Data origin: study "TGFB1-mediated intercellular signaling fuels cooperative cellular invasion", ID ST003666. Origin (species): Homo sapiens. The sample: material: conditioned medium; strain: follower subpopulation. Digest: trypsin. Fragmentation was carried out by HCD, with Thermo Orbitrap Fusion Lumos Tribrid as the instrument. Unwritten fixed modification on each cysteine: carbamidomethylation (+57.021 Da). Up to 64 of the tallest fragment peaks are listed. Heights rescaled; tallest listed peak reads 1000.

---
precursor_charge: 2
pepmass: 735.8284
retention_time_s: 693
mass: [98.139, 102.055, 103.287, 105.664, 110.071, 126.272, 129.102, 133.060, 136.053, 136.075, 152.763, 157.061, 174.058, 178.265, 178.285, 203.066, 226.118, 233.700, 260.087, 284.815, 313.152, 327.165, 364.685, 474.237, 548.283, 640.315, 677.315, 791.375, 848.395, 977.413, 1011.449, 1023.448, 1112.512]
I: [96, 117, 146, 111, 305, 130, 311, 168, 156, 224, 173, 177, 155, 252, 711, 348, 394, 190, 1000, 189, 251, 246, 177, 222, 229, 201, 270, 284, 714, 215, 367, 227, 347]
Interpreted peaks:
| m/z | ion |
|---|---|
| 548.283 | y4 |
| 677.315 | y5 +E |
| 791.375 | y6 +N |
| 848.395 | y7 +G |
| 1011.449 | y8 +Y |
| 1112.512 | y9 +T |
| 203.066 | b2 +SD |
| 260.087 | b3 +G |
| 129.102 | y1-H2O |
| 102.055 | imm E |
| 136.075 | imm Y |
What it could be:
* SDGVTYGNECQLK	0.99
Modified residues: only the fixed ones; Elemental formula: C60H95N17O24S; Calculated mass: 1469.6457 Da; Precursor mass error: -2.3 ppm; Share of listed intensity explained: 46%; Backbone bonds with an ion: 8 of 12; Protein: Agrin (AGRN, O00468); Location: 939-951; Organism: Homo sapiens; Specificity: one end was not made by the enzyme